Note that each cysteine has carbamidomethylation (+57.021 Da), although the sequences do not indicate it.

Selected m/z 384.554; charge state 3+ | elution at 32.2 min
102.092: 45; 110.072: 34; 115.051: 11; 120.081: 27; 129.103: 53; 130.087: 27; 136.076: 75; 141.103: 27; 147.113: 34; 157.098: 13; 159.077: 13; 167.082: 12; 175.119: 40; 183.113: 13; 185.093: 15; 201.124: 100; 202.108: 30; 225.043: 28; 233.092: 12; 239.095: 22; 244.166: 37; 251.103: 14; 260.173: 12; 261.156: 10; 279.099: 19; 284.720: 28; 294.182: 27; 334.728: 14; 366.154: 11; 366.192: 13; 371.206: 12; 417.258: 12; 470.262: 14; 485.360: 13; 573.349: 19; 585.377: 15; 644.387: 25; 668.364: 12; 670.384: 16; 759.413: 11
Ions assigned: 129.103: y1-H2O; 147.113: y1; 294.182: y2; 120.081: imm. F; 130.087: y1-NH3; 371.206: b2; 668.364: y6; 261.156: y7+++
First choice: K(gg)QLSSTVFK
Certainty: 99%
Competing matches: none
Modifications: a diglycine remnant of ubiquitin on K1
Formula: C51H86N14O16
Taxon: Homo sapiens
Measured neutral mass: 1150.640 Da

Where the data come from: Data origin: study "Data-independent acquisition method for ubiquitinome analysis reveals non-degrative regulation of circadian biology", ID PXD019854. Sampled organism(s): Homo sapiens. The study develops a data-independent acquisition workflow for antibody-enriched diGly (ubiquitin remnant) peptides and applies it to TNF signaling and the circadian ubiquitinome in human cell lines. The sample: strain: U2OS; material: cells; treatment: MG132 (proteasome inhibitor); dose: 10 µM; time: 4 h; medium: DMEM with 10% fetal bovine serum; extract: diGly (K-ε-GG) antibody enrichment; fraction: pool P1. The proteins had been digested by trypsin. For these measurements the instrument was Q Exactive and fragmentation was done by HCD.